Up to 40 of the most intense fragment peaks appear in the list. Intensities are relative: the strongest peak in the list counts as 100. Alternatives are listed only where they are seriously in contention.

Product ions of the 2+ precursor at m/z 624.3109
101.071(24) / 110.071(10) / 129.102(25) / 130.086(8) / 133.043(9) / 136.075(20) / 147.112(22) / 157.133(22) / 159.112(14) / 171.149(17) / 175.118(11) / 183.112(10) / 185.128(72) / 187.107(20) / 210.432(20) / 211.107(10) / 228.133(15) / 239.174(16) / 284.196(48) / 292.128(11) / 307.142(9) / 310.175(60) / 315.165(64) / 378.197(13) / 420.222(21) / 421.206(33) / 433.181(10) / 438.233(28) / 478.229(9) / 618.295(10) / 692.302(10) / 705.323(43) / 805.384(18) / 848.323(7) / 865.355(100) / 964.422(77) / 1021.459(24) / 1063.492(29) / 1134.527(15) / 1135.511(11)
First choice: IAVVC[Carbamidomethyl]SSNQNR
Est. probability: 99%
Modifications: carbamidomethylation on C5
Elemental formula: C49H86N18O18S
Intensity explained: 48%
Bond coverage: 7 of 10
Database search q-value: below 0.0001
Observed mass: 1246.607 Da
Matched peaks: {"Imm-Q": 101.071, "Imm-C(cam)": 133.043, "a2": 157.133, "y1": 175.118, "b2": 185.128, "b3": 284.196, "y7(2+)": 433.181, "y5": 618.295, "y6": 705.323, "y7-NH3": 848.323, "y7": 865.355, "y8": 964.422, "y9": 1063.492, "y10": 1134.527}
Probable second peptide in the scan: LNSELQQEC[Carbamidomethyl]K (2+, m/z 624.80): y1 147.112, b2 228.133, y2 307.142, b3 315.165, y5 692.302, y6 805.384, y8 1021.459

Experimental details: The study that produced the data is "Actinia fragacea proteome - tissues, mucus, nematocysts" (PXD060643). Organism(s): Actinia fragacea. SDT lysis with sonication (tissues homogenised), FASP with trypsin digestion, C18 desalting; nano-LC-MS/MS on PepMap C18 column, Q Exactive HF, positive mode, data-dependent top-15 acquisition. Digestion was done with trypsin. Measured on Q Exactive HF.